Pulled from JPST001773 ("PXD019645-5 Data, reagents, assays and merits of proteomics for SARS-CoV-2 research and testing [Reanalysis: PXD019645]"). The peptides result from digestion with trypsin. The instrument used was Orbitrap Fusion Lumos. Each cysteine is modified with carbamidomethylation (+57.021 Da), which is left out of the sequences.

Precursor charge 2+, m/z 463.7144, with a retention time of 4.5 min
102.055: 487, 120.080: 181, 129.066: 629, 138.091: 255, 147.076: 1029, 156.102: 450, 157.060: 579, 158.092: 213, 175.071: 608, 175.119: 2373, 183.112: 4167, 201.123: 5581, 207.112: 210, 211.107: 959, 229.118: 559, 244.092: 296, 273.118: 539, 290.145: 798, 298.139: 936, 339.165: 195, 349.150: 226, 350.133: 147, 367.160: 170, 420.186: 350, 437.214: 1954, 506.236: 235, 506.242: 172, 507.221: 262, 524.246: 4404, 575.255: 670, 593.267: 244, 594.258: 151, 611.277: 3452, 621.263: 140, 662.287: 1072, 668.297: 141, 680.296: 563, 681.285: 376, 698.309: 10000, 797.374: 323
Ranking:
  EVSSSFDR 0.99
Modified residues: none
Formula: C38H59N11O16
Calculated mass: 925.4141 Da
Error: +0.1 ppm
Bond coverage: 7 of 7
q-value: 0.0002
Order taken from the database: none
Annotated peaks:
102.06 → a1
120.08 → F immonium
147.08 → int(SS-CO)
157.06 → int(SS-H2O)
158.09 → y1-NH3
175.07 → int(SS)
175.12 → y1
201.12 → a2
211.11 → b2-H2O
229.12 → b2
273.12 → y2-NH3
290.15 → y2
298.14 → b3-H2O
350.13 → int(SFD)
420.19 → y3-NH3
437.21 → y3
506.24 → y4-H2O
507.22 → y4-NH3
524.25 → y4
593.27 → y5-H2O
611.28 → y5
680.30 → y6-H2O
681.29 → y6-NH3
698.31 → y6
797.37 → y7